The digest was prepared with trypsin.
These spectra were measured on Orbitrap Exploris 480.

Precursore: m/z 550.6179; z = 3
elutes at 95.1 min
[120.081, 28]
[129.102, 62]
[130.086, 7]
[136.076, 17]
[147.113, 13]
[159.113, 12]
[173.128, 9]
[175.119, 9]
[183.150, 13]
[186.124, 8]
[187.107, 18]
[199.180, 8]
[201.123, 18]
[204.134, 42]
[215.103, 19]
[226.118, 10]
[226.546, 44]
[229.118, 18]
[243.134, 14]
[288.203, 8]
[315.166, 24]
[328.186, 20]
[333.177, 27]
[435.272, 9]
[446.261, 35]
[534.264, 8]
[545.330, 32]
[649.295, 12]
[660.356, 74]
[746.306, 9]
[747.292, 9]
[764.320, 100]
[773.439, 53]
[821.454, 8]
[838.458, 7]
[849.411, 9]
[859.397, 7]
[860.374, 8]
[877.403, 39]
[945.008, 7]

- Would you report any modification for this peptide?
  Nope.

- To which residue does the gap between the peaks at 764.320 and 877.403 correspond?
  The difference is 113.083, which corresponds to leucine or isoleucine (L/I), residue mass 113.084.

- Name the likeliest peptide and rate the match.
  KNGSFDDILDVLEGK
Confidence: 99%

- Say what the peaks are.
  120.081 (imm(F)), 129.102 (y1-H2O), 130.086 (y1-NH3), 147.113 (y1), 186.124 (y2-H2O), 187.107 (y2-NH3), 201.123 (int DI-CO), 204.134 (y2), 215.103 (int DV), 226.118 (b2-NH3), 229.118 (int DI), 243.134 (int LE), 315.166 (y3-H2O), 328.186 (int LDV), 333.177 (y3), 446.261 (y4), 534.264 (b5), 545.330 (y5), 649.295 (b6), 660.356 (y6), 746.306 (b7-H2O), 747.292 (b7-NH3), 764.320 (b7), 773.439 (y7), 849.411 (a8), 859.397 (b8-H2O), 860.374 (b8-NH3), 877.403 (b8)

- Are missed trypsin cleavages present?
  Number missed: 1, directly after K1.

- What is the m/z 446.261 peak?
  The ion observed at m/z 446.261 is y4. It represents the last 4 residues (LEGK), charge 1+.

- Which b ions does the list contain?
  b5, b6, b7 and b8.